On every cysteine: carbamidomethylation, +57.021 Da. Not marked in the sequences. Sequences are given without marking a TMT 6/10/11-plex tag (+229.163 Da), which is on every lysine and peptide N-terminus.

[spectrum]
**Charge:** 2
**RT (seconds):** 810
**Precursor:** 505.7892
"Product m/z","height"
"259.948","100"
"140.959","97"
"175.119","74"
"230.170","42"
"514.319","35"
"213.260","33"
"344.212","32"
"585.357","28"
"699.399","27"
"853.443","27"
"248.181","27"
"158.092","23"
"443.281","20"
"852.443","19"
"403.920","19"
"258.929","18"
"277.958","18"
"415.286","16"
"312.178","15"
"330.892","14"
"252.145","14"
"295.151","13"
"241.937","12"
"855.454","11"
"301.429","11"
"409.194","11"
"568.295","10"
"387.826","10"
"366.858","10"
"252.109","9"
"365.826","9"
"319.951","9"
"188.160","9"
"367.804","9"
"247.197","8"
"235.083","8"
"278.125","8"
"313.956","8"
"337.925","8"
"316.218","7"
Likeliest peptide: NVAANHR (high)
Modified residues: only the fixed ones | Chemical formula: C39[13C]4H72N15[15N]O12 | Theoretical neutral mass: 1009.5620 Da | Mass error: +1.8 ppm | Matched intensity: 40% | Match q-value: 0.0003 | Source protein: Membrane-associated phosphatidylinositol transfer protein 2 (Pitpnm2, Q6ZPQ6) | Residues: 986-992 | Order taken from the database: none
Annotation: 175.12 [y(1)]; 230.17 [cleaved tag]; 514.32 [b(3)]; 344.21 [b(1)]; 585.36 [b(4)]; 699.40 [b(5)]; 158.09 [y(1)-NH3]; 443.28 [b(2)]; 415.29 [a(2)]; 312.18 [y(2)]; 295.15 [y(2)-NH3]; 409.19 [y(3)-NH3]; 568.30 [y(5)]; 316.22 [a(1)]

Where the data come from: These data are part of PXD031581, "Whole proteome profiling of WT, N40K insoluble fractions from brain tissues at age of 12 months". Sample: Mus musculus. Recorded for this sample: run type: fraction series; material: hippocampus; time: 12 months of age; extract: RIPA-insoluble fraction (8 M urea, 2% SDS); tmt mix: wild type and N40K transgenic; fraction: 32. Digestion of the proteins employed trypsin. Instrument: Q Exactive HF; fragmentation: HCD.